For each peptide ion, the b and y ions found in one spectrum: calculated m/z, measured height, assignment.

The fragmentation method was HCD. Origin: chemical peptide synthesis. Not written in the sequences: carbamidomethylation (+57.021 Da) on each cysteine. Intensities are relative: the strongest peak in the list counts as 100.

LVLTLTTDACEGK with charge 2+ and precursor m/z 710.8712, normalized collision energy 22
147.113; 2% [y1] | 204.134; 10% [y2] | 213.160; 83% [b2] |
326.244; 30% [b3] | 333.177; 5% [y3] | 427.292; 33% [b4] |
493.208; 8% [y4] | 497.729; 5% [y9 2+] | 540.376; 21% [b5] |
548.253; 4% [y10 2+] | 564.245; 10% [y5] | 604.795; 52% [y11 2+] |
641.423; 9% [b6] | 654.329; 3% [y12 2+] | 679.272; 20% [y6] |
742.471; 2% [b7] | 780.319; 38% [y7] | 857.498; 2% [b8] |
881.367; 100% [y8] | 928.535; 2% [b9] | 994.451; 41% [y9] |
1088.566; 1% [b10] | 1095.499; 55% [y10] | 1208.583; 48% [y11] |
1217.608; 2% [b11] | 1307.651; 1% [y12]

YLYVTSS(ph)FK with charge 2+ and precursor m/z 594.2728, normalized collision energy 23
277.155; 61% [b2] | 294.181; 1% [y2] | 440.218; 17% [b3] |
456.199; 8% [y7 2+] | 461.180; 2% [y3] | 512.741; 1% [y8 2+] |
539.286; 5% [b4] | 548.212; 3% [y4] | 640.334; 2% [b5] |
649.259; 26% [y5] | 748.328; 24% [y6] | 911.391; 100% [y7] |
1024.475; 8% [y8]

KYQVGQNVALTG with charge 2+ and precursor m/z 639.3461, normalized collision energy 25
177.087; 100% [y2] | 290.171; 22% [y3] | 292.166; 3% [b2] |
361.208; 5% [y4] | 409.711; 12% [b7 2+] | 420.224; 11% [b3] |
459.246; 58% [b8 2+] | 494.764; 45% [b9 2+] | 519.293; 19% [b4] |
551.306; 18% [b10 2+] | 574.320; 2% [y6] | 576.314; 3% [b5] |
601.830; 54% [b11 2+] | 704.373; 9% [b6] | 759.400; 1% [y8] |
818.416; 19% [b7] | 858.468; 2% [y9] | 917.484; 38% [b8] |
988.521; 99% [b9] | 1101.605; 78% [b10]

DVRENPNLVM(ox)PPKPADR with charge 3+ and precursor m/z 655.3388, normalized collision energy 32
175.119; 22% [y1] | 181.095; 1% [y3 2+] | 215.103; 2% [b2] |
342.195; 7% [y6 2+] | 356.175; 4% [b6 2+] | 371.204; 2% [b3] |
390.722; 62% [y7 2+] | 413.196; 38% [b7 2+] | 458.236; 23% [y4] |
464.239; 19% [y8 2+] | 469.738; 45% [b8 2+] | 500.246; 2% [b4] |
513.774; 3% [y9 2+] | 519.272; 10% [b9 2+] | 570.316; 2% [y10 2+] |
586.331; 5% [y5] | 592.790; 4% [b10 2+] | 614.289; 26% [b5] |
675.864; 3% [y12 2+] | 683.383; 33% [y6] | 780.436; 100% [y7] |
797.406; 4% [y14 2+] | 825.385; 39% [b7] | 895.449; 2% [b16 2+] |
927.472; 23% [y8] | 938.469; 36% [b8] | 1026.540; 4% [y9] |
1037.537; 18% [b9] | 1184.573; 9% [b10]

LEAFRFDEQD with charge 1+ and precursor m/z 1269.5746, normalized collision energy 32
243.134; 21% [b2] | 314.171; 26% [b3] | 461.239; 6% [b4] |
617.341; 21% [b5] | 764.409; 5% [b6] | 809.342; 3% [y6] |
879.436; 100% [b7] | 956.411; 4% [y7] | 1008.479; 38% [b8] |
1027.448; 50% [y8] | 1136.537; 25% [b9]

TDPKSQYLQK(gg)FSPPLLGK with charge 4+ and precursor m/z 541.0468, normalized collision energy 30
147.113; 10% [y1] | 159.113; 1% [y3 2+] | 204.134; 27% [y2] |
217.082; 81% [b2] | 264.181; 3% [y5 2+] | 312.708; 34% [y6 2+] |
317.218; 23% [y3] | 356.224; 5% [y7 2+] | 410.695; 4% [b7 2+] |
430.302; 10% [y4] | 467.237; 3% [b8 2+] | 513.260; 5% [b12 3+] |
527.355; 51% [y5] | 531.267; 3% [b9 2+] | 550.827; 10% [y9 2+] |
614.856; 7% [y10 2+] | 624.408; 100% [y6] | 649.035; 49% [y16 3+] |
652.336; 10% [b10 2+] | 657.320; 9% [b6] | 671.398; 6% [y11 2+] |
687.377; 5% [y17 3+] | 711.440; 59% [y7] | 752.930; 3% [y12 2+] |
769.386; 5% [b12 2+] | 820.384; 12% [b7] | 858.508; 37% [y8] |
860.475; 12% [y14 2+] | 924.523; 4% [y15 2+] | 933.468; 4% [b8] |
1061.526; 3% [b9] | 1100.646; 8% [y9]

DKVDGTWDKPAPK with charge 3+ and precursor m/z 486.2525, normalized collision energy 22
147.113; 4% [y1] | 206.631; 1% [y4 2+] | 244.129; 16% [b2] |
244.166; 7% [y2] | 270.679; 8% [y5 2+] | 315.203; 2% [y3] |
328.192; 3% [y6 2+] | 343.198; 7% [b3] | 412.255; 11% [y4] |
421.232; 6% [y7 2+] | 458.225; 7% [b4] | 471.756; 2% [y8 2+] |
500.267; 22% [y9 2+] | 515.246; 1% [b5] | 523.251; 2% [b9 2+] |
540.350; 4% [y5] | 557.780; 36% [y10 2+] | 571.777; 1% [b10 2+] |
607.314; 100% [y11 2+] | 616.294; 7% [b6] | 655.377; 7% [y6] |
655.822; 5% [b12 2+] | 802.373; 1% [b7] | 841.457; 2% [y7] |
917.400; 5% [b8]

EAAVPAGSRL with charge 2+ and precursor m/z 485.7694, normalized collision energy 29
132.102; 1% [y1] | 201.087; 7% [b2] | 272.124; 27% [b3] |
300.677; 17% [y6 2+] | 350.211; 1% [y7 2+] | 371.193; 5% [b4] |
432.257; 3% [y4] | 468.245; 1% [b5] | 503.294; 3% [y5] |
600.346; 100% [y6] | 699.415; 4% [y7] | 770.452; 5% [y8]

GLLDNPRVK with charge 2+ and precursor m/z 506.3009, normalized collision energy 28
147.113; 6% [y1] | 171.113; 37% [b2] | 246.181; 4% [y2] |
284.197; 13% [b3] | 307.193; 10% [y5 2+] | 364.706; 8% [y6 2+] |
399.224; 13% [b4] | 402.282; 2% [y3] | 421.248; 80% [y7 2+] |
477.790; 15% [y8 2+] | 499.335; 45% [y4] | 513.267; 3% [b5] |
613.378; 61% [y5] | 728.405; 100% [y6] | 766.421; 4% [b7] |
841.489; 72% [y7] | 865.489; 6% [b8]

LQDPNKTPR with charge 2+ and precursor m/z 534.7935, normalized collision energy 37
175.119; 4% [y1] | 242.150; 15% [b2] | 272.172; 10% [y2] |
308.182; 3% [y5 2+] | 356.709; 33% [y6 2+] | 357.177; 8% [b3] |
373.219; 10% [y3] | 414.222; 9% [y7 2+] | 478.251; 4% [y8 2+] |
501.314; 7% [y4] | 615.357; 10% [y5] | 696.367; 2% [b6] |
712.410; 100% [y6] | 827.437; 27% [y7] | 955.496; 5% [y8]

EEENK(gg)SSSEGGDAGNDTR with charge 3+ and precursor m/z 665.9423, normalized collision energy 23
175.119; 2% [y1] | 259.092; 13% [b2] | 276.167; 11% [y2] |
317.151; 11% [y6 2+] | 374.665; 14% [y7 2+] | 388.135; 5% [b3] |
391.194; 9% [y3] | 403.175; 12% [y8 2+] | 431.686; 28% [y9 2+] |
496.207; 14% [y10 2+] | 502.178; 4% [b4] | 503.210; 2% [b8 2+] |
505.237; 13% [y4] | 539.723; 21% [y11 2+] | 562.258; 100% [y5] |
567.731; 9% [b9 2+] | 583.239; 17% [y12 2+] | 596.242; 10% [b10 2+] |
624.752; 6% [b11 2+] | 626.755; 43% [y13 2+] | 633.295; 43% [y6] |
682.266; 16% [b12 2+] | 717.784; 17% [b13 2+] | 744.316; 13% [b5] |
747.824; 14% [y14 2+] | 748.322; 43% [y7] | 804.846; 21% [y15 2+] |
805.344; 48% [y8] | 831.348; 6% [b6] | 860.830; 8% [b16 2+] |
862.365; 76% [y9] | 869.367; 33% [y16 2+] | 918.380; 5% [b7] |
991.408; 11% [y10] | 1005.412; 6% [b8] | 1078.440; 6% [y11] |
1134.455; 7% [b9] | 1165.472; 4% [y12] | 1248.497; 3% [b11]

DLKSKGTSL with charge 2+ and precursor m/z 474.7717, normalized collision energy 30
132.102; 16% [y1] | 219.134; 29% [y2] | 229.118; 14% [b2] |
357.213; 4% [b3] | 360.716; 58% [y7 2+] | 365.708; 3% [b7 2+] |
377.203; 2% [y4] | 409.224; 9% [b8 2+] | 417.258; 96% [y8 2+] |
444.245; 6% [b4] | 505.298; 10% [y5] | 572.340; 5% [b5] |
592.330; 100% [y6] | 629.362; 3% [b6] | 720.425; 92% [y7] |
730.409; 10% [b7] | 817.441; 6% [b8] | 833.509; 1% [y8]

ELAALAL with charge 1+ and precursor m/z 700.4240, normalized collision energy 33
132.102; 5% [y1] | 203.139; 20% [y2] | 243.134; 37% [b2] |
314.171; 98% [b3] | 316.223; 6% [y3] | 385.208; 100% [b4] |
387.260; 2% [y4] | 498.292; 25% [b5] | 569.329; 10% [b6]

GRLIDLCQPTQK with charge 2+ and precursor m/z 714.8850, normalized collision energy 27
147.113; 13% [y1] | 214.130; 6% [b2] | 275.171; 13% [y2] |
327.214; 2% [b3] | 376.219; 4% [y3] | 414.723; 4% [b7 2+] |
440.298; 10% [b4] | 473.272; 52% [y4] | 478.753; 6% [b8 2+] |
527.279; 2% [b9 2+] | 555.325; 45% [b5] | 577.803; 4% [b10 2+] |
601.330; 4% [y5] | 641.832; 3% [b11 2+] | 668.409; 16% [b6] |
761.361; 6% [y6] | 828.440; 20% [b7] | 874.445; 28% [y7] |
956.498; 100% [b8] | 989.472; 12% [y8] | 1053.551; 2% [b9] |
1102.556; 3% [y9] | 1154.599; 28% [b10] | 1215.640; 6% [y10] |
1282.657; 19% [b11]